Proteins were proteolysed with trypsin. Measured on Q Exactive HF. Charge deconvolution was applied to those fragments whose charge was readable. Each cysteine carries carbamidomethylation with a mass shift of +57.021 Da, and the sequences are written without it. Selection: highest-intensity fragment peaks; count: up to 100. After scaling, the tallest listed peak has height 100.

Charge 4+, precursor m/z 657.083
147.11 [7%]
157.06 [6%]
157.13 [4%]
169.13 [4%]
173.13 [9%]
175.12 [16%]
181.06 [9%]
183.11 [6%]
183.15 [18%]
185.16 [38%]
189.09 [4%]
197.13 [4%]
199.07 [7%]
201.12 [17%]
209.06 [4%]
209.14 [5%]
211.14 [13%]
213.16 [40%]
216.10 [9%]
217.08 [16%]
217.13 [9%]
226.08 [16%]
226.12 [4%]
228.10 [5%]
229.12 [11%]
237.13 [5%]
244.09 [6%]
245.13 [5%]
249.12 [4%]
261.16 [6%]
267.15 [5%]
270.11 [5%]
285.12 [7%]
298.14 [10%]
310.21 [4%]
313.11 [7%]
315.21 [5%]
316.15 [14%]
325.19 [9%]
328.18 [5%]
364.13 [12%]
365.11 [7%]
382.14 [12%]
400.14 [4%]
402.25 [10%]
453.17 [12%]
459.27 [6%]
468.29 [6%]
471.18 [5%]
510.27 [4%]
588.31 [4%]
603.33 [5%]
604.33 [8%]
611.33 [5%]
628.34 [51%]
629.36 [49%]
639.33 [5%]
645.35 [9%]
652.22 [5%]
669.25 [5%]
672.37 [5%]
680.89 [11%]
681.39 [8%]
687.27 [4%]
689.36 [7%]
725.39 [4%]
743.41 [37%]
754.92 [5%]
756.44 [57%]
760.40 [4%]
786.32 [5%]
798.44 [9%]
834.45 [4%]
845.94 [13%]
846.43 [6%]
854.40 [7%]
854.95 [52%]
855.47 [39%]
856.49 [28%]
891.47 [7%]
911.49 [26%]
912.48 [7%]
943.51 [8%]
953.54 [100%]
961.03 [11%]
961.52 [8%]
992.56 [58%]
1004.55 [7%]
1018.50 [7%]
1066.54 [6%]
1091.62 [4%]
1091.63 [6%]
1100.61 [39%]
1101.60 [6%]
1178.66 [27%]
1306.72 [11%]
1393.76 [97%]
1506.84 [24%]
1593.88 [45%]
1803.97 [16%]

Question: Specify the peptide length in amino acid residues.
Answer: 24 amino acid residues.

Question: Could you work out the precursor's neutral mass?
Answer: The expression (m/z − 1.00728) × 4 evaluates to 2624.303 Da.

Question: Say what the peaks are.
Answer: y12 = 1393.76 | y8 = 992.56 | y6 = 756.44 | y15 2+ = 854.95 | y5 = 628.34 | y14 = 1593.88 | int(VL) = 213.16 | int(VL-CO) = 185.16 | y10 = 1178.66 | y16 2+ = 911.49 | y13 = 1506.84 | int(SL) = 201.12 | y16-H2O = 1803.97 | int(SE) = 217.08 | y1 = 175.12 | b2-H2O = 226.08 | y15-H2O 2+ = 845.94 | int(EV) = 229.12 | y17 2+ = 961.03 | y11 = 1306.72 | y3 = 402.25 | a2 = 216.10 | y11-NH3 2+ = 645.35 | int(SL-CO) = 173.13 | int(SE-H2O) = 199.07 | b3-H2O = 313.11 | y9 = 1091.63 | b2 = 244.09 | y15-NH3 2+ = 846.43 | int(SL-H2O) = 183.11 | b8-H2O = 786.32 | int(VLD) = 328.18 | b5-H2O = 471.18 | int(VH) = 237.13 | int(VH-CO) = 209.14 | int(SE-CO) = 189.09 | b4-H2O = 400.14 | b7-H2O = 687.27

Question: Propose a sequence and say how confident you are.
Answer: ENSSASEVLDSLSQSVHVKPENLR
Reliability: confident, 99%
Competing matches: none

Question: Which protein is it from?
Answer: Ubiquitin carboxyl-terminal hydrolase 19 (Usp19, A0A9J7FXB4), residues 750 to 773 (other genes whose proteins hold it: 1).

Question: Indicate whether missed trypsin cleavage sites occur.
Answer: No missed cleavages.

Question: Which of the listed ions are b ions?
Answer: b2.